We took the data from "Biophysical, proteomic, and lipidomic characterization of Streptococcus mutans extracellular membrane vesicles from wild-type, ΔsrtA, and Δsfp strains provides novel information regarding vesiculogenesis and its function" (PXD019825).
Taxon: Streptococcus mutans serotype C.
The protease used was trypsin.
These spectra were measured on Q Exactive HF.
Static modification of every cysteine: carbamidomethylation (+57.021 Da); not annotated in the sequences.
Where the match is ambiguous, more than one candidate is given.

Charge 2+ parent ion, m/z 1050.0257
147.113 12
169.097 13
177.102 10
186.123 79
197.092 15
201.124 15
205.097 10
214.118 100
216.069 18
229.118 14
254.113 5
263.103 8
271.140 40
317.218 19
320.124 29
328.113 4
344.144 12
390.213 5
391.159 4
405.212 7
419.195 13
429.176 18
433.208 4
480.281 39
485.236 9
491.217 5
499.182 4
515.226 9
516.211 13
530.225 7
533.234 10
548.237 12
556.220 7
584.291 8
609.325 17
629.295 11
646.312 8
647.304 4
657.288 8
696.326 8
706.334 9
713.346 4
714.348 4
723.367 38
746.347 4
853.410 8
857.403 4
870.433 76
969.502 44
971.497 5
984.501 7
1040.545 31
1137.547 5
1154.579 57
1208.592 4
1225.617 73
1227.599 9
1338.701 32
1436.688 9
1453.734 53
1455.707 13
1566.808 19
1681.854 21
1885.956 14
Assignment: NVGFDIDLANAVFNEYGIK [almost certain]
Calculated monoisotopic mass: 2098.0371 Da
Precursor mass error: -0.1 ppm
Explained intensity: 82%
Species: Streptococcus mutans
Precursor neutral mass: 2098.037 Da
Order not fixed by the main ion series: N1-V2, G17-I18
Annotated peaks: 147.113 = y1; 317.218 = y3; 480.281 = y4; 609.325 = y5; 723.367 = y6; 870.433 = y7; 969.502 = y8; 1040.545 = y9; 1154.579 = y10; 1225.617 = y11; 1338.701 = y12; 1453.734 = y13; 1566.808 = y14; 1681.854 = y15; 214.118 = b2; 271.140 = b3; 533.234 = b5; 646.312 = b6; 706.334 = y6-NH3; 853.410 = y7-NH3; 1137.547 = y10-NH3; 1208.592 = y11-NH3; 197.092 = b2-NH3; 254.113 = b3-NH3; 515.226 = b5-H2O; 516.211 = b5-NH3; 629.295 = b6-NH3; 857.403 = b8-NH3; 186.123 = a2; 177.102 = internal GF-CO; 201.124 = internal DI-CO; 205.097 = internal GF; 229.118 = internal DI; 263.103 = internal FD; 320.124 = internal GFD; 344.144 = internal DID; 391.159 = internal FNE; 419.195 = internal VGFD; 433.208 = internal GFDI